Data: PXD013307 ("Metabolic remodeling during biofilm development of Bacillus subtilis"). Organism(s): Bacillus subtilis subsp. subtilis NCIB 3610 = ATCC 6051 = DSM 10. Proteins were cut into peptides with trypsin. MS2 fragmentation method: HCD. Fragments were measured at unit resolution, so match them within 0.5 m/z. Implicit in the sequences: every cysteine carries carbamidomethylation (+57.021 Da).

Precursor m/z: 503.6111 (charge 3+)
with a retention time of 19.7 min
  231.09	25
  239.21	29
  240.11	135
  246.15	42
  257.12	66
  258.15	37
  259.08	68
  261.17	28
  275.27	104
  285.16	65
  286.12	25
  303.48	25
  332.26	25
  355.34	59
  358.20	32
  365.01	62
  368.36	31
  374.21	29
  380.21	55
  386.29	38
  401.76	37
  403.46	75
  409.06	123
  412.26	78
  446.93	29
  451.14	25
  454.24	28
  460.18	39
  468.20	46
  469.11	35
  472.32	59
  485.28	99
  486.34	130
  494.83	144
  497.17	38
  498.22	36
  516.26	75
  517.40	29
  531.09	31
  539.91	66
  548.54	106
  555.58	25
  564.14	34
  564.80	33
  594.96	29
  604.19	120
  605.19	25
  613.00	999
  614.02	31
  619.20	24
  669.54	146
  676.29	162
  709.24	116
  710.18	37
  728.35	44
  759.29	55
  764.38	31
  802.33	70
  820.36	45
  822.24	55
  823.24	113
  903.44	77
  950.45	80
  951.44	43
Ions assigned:
613.00 → y10++
669.54 → y11++
409.06 → y10+++
604.19 → y10-H2O++ or y10-NH3++
275.27 → y2
516.26 → y4
285.16 → b3
728.35 → y6
517.40 → y4 M+1
Assignment: GNLPNREPDIQKK
How sure: confident, 99%
Bond coverage: 5 of 12; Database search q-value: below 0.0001; Measured neutral mass: 1507.811 Da; Order taken from the database: G1-N2, P4-E7, P8-D9, I10-Q11